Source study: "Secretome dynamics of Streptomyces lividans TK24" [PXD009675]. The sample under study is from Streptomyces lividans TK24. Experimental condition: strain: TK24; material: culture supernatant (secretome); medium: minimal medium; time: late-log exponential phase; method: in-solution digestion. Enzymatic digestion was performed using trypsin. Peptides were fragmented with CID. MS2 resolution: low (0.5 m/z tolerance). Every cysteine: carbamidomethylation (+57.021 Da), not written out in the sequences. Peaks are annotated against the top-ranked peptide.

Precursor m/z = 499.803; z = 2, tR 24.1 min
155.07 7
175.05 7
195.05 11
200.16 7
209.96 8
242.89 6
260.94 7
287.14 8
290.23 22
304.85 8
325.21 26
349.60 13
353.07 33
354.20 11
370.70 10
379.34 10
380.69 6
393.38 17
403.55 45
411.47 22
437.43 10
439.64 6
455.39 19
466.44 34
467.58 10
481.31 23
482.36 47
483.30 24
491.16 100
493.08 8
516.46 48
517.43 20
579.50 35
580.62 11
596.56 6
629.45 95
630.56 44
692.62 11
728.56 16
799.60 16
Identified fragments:
175.05 → y1
290.23 → y2
516.46 → y4
629.45 → y5
728.56 → y6
799.60 → y7
200.16 → b2
596.56 → b6
455.39 → a5
491.16 → parent-H2O++
517.43 → y4 isotope
630.56 → y5 isotope
Candidate: QAAVLLLDR
Probability correct: 99%
Modified residues: none
Molecular formula: C44H79N13O13
Monoisotopic mass: 997.5920 Da
Intensity explained: 46%
Backbone bonds with an ion: 7 of 8
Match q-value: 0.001
Source protein: Secreted protein (SLIV_05455, A0ABN4DNC0)
Organism: Streptomyces lividans
Residues the ladder does not order: Q1-A2